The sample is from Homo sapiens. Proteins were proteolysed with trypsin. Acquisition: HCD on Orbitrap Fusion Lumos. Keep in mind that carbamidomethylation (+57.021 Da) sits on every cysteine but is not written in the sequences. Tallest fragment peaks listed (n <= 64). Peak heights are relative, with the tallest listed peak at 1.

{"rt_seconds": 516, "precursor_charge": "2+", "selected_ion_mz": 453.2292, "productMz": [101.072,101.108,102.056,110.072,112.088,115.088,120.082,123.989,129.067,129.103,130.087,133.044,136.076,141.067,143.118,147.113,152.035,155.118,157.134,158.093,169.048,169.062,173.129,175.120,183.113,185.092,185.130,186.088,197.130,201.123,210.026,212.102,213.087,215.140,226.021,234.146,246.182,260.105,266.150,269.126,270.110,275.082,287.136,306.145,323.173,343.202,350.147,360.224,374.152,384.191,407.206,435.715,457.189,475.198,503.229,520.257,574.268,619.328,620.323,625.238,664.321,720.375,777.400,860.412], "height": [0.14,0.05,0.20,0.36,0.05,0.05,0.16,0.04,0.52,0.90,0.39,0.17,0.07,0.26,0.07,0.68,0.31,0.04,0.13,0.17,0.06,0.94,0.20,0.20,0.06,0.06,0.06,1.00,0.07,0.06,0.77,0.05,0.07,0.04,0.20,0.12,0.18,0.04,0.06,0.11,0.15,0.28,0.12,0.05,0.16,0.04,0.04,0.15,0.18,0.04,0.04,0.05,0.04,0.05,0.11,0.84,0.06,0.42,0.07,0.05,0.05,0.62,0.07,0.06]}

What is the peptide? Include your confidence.
1. GQTVCNVK 99%

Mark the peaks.
imm Q 101.072
imm K 101.108
y1-H2O 129.103
y1-NH3 130.087
imm C(cam) 133.044
y1 147.113
a2 158.093
b2-NH3 169.062
int(TV-CO) 173.129
int(TV-H2O) 183.113
b2 186.088
int(TV) 201.123
y2 246.182
int(VC) 260.105
b3-H2O 269.126
b3-NH3 270.110
int(CN) 275.082
b3 287.136
y3-NH3 343.202
y3 360.224
int(VCN) 374.152
int(TVCN) 475.198
y4-NH3 503.229
y4 520.257
y5 619.328
y6 720.375

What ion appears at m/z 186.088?
The peak at m/z 186.088 is assigned to b2, which represents the first 2 residues (GQ), charge 1+.

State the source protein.
Nuclear pore complex protein Nup205 (NUP205, Q92621), residues 1223 to 1230.